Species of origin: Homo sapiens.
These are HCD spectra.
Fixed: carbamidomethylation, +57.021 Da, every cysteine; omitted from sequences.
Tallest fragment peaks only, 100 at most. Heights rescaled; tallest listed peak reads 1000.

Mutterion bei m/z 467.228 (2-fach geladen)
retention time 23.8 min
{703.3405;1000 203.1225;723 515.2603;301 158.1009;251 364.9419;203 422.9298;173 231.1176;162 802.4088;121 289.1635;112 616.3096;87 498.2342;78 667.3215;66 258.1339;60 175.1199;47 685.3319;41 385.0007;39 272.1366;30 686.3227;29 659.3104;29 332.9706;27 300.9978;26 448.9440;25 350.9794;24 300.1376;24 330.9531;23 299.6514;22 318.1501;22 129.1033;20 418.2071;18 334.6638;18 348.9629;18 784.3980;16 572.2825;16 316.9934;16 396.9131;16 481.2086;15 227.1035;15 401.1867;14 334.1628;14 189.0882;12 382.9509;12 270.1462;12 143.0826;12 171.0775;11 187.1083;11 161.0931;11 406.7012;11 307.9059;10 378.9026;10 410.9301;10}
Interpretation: MVSTPENR
Match confidence: 0.99
Modified residues: none
Calculated mass: 932.4386 Da
Explained intensity: 70%
Backbone bonds with an ion: 7 of 7
Source protein: Acidic mammalian chitinase (CHIA, Q9BZP6)
Taxon: Homo sapiens
Neutral mass: 932.441 Da
Order not fixed by the main ion series: none
Fragment ions: 161.0931: int ST-CO; 171.0775: int ST-H2O; 175.1199: y1; 187.1083: int VS; 189.0882: int ST; 203.1225: a2; 227.1035: int PE; 231.1176: b2; 258.1339: y4(2+); 272.1366: y2-NH3; 289.1635: y2; 299.6514: y5-H2O(2+); 300.1376: b3-H2O; 318.1501: b3; 401.1867: b4-H2O; 418.2071: y3; 515.2603: y4; 616.3096: y5; 685.3319: y6-H2O; 703.3405: y6; 784.3980: y7-H2O; 802.4088: y7